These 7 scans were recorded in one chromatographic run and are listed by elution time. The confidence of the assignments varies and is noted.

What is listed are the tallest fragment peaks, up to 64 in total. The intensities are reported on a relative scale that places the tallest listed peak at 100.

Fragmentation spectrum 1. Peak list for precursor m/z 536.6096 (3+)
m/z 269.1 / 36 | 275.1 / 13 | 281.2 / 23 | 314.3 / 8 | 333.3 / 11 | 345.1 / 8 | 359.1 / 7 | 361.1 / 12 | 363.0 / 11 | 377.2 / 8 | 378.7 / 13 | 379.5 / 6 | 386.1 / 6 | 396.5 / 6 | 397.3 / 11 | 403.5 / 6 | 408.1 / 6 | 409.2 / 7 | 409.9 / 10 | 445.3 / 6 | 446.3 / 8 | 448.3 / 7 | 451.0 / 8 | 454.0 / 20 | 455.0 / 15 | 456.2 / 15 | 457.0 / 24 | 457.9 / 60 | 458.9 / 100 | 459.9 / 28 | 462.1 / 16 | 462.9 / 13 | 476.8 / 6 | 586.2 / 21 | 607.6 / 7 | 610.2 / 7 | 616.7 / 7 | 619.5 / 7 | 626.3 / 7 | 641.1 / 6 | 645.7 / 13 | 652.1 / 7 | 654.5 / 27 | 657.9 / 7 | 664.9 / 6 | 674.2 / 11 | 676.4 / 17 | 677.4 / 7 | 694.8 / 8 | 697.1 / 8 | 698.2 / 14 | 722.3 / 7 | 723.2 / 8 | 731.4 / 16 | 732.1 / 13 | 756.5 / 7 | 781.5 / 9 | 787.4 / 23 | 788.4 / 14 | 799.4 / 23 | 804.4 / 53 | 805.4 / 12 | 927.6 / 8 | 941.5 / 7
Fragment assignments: no assignments
Suggested sequence: none found

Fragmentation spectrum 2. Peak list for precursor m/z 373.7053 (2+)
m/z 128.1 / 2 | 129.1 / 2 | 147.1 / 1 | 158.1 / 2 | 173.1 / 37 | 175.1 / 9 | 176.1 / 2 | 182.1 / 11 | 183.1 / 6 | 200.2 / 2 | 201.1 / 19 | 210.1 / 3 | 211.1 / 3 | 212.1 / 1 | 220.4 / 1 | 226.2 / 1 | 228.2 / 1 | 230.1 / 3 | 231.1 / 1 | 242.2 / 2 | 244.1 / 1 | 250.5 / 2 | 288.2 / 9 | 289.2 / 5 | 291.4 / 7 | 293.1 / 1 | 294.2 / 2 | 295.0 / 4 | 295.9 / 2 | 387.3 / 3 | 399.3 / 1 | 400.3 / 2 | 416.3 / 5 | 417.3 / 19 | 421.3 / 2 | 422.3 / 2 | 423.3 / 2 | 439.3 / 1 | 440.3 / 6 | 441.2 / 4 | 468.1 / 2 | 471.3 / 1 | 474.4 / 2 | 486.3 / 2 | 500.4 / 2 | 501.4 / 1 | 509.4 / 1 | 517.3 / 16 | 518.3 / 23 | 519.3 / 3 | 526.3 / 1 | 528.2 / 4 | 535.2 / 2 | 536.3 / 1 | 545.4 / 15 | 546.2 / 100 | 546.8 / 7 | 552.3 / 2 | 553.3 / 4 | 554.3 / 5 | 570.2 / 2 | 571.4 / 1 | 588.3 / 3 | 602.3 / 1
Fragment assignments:
a2+ 173.1
b2+ 201.1
b4+ 387.3
y4+ 417.3
y5-H2O+ 528.2
y5+ 546.2
Suggested sequence: SIEGVNK (0.80)

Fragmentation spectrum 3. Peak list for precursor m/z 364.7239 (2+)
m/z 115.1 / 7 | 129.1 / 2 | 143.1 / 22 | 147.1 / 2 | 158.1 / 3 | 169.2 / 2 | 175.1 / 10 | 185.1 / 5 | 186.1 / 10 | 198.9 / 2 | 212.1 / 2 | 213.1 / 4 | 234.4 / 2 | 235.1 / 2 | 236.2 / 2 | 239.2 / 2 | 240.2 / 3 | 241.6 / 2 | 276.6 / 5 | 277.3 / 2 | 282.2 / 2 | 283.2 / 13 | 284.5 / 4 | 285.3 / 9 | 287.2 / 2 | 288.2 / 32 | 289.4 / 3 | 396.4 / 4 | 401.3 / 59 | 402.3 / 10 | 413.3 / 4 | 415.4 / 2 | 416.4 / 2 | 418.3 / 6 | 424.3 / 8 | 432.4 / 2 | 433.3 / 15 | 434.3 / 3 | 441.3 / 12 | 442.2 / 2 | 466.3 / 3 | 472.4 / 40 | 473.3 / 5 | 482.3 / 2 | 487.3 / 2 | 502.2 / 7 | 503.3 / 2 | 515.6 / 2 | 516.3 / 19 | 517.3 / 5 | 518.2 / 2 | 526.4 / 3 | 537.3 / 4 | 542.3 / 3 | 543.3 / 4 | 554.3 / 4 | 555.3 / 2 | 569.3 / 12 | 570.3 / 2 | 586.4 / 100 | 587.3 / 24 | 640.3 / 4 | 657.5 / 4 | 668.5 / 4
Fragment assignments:
a2+ 115.1
b2+ 143.1
y1-NH3+ 158.1
y1+ 175.1
b3-H2O+ 239.2
b3-NH3+ 240.2
y2+ 288.2
y3+ 401.3
y3+ iso1 402.3
a5+ 413.3
b5-NH3+ 424.3
b5+ 441.3
b5+ iso1 442.2
y4+ 472.4
y4+ iso1 473.3
a6+ 526.4
b6-NH3+ 537.3
b6+ 554.3
b6+ iso1 555.3
y5-NH3+ 569.3
y5-NH3+ iso1 570.3
y5+ 586.4
y5+ iso1 587.3
y6+ 657.5
Suggested sequence: AANALIR (0.90)
Intensity explained: 69%
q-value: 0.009

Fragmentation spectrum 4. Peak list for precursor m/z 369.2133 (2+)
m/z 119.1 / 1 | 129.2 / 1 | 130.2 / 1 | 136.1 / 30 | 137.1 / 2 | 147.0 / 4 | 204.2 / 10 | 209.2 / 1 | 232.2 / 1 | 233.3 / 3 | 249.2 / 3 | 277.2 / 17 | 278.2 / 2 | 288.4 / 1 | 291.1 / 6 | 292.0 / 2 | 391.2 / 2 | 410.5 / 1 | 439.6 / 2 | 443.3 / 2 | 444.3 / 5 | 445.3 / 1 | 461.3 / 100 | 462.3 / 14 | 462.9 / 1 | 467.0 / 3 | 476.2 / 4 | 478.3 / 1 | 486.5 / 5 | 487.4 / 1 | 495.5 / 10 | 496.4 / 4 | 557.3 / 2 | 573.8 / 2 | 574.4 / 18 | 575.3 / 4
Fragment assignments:
y1+ 147.0
y2+ 204.2
a2+ 249.2
b2+ 277.2
y5-H2O+ 443.3
y5-NH3+ 444.3
y5+ 461.3
y5+ iso1 462.3
y6+ 574.4
y6+ iso1 575.3
Suggested sequence: YISVAGK (0.55) or YLVSAGK (0.30)
The evidence is split between these peptides.

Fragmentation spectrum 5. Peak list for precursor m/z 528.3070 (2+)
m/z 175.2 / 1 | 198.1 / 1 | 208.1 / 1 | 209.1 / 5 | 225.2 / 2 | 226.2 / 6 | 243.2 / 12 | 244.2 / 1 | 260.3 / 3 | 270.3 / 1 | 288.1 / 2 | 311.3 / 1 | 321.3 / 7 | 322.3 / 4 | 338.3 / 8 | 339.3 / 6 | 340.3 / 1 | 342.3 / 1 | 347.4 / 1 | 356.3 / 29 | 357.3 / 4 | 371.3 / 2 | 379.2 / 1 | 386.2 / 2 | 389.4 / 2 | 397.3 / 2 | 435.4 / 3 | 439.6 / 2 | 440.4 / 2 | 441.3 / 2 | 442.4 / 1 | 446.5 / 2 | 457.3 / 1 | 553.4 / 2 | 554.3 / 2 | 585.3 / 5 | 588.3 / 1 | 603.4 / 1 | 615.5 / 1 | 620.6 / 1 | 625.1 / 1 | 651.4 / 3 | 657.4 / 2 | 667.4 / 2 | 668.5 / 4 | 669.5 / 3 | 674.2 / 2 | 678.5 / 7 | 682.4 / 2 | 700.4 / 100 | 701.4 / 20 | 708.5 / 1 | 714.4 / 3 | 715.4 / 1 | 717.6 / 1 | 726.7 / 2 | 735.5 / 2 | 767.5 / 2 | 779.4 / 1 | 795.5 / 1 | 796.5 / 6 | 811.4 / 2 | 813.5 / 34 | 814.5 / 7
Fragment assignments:
b2-H2O+ 225.2
b2-NH3+ 226.2
b2+ 243.2
y2+ 260.3
b3-H2O+ 338.3
b3+ 356.3
b3+ iso1 357.3
y3-H2O+ 371.3
y3+ 389.4
b4-H2O+ 435.4
y5-H2O+ 585.3
b6+ 667.4
y6+ 700.4
y6+ iso1 701.4
y7+ 813.5
y7+ iso1 814.5
Suggested sequence: NKIPVDEIK (0.85)
Intensity explained: 69%
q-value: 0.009
Protein: AMP-ligase (B9G79_03625, A0A1Z3N5G0)

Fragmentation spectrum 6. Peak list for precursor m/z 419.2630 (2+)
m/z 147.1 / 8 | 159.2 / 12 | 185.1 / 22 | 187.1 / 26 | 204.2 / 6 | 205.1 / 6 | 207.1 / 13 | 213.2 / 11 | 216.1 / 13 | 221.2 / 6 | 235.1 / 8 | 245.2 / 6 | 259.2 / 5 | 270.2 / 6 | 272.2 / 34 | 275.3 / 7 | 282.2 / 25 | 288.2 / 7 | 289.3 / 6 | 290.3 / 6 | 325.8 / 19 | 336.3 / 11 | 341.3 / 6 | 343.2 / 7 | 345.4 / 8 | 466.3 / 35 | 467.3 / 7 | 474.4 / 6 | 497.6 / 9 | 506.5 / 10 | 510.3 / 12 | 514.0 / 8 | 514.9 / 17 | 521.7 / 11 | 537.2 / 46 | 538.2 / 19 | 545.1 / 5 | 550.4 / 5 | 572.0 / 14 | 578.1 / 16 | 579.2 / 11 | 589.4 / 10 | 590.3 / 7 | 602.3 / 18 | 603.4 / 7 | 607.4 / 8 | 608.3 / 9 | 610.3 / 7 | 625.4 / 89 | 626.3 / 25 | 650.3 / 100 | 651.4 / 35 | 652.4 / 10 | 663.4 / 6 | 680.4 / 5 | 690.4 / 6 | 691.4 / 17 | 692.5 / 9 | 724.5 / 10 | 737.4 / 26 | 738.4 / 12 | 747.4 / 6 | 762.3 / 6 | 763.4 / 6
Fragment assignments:
y1+ 147.1
a2+ 185.1
b2+ 213.2
y4+ 510.3
y5-H2O+ 607.4
y5-NH3+ 608.3
y5+ 625.4
y5+ iso1 626.3
a6+ 663.4
b6+ 691.4
b6+ iso1 692.5
y6+ 738.4
Suggested sequence: VIDHLIK (0.60)

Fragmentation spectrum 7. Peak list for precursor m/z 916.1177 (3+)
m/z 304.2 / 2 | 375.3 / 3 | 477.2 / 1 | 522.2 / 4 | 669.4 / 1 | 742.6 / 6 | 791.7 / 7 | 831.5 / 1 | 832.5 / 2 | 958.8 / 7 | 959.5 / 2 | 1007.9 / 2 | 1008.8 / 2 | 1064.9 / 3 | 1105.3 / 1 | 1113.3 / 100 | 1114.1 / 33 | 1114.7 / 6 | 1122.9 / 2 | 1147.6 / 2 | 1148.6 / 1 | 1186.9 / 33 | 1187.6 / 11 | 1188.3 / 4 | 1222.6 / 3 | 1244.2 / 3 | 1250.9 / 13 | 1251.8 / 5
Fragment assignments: no assignments
Suggested sequence: none found

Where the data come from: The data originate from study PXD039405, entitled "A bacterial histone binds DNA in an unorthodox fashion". Sample details: organism: Bdellovibrio bacteriovorus; material: cells; extract: sucrose gradient top fraction (soluble cytosolic proteins); method: LTQ Orbitrap Velos, CID, 120 min stepped gradient. Proteins were digested with trypsin. Precursor fragmentation: CID. Low-resolution MS/MS; allow 0.5 m/z on fragment masses.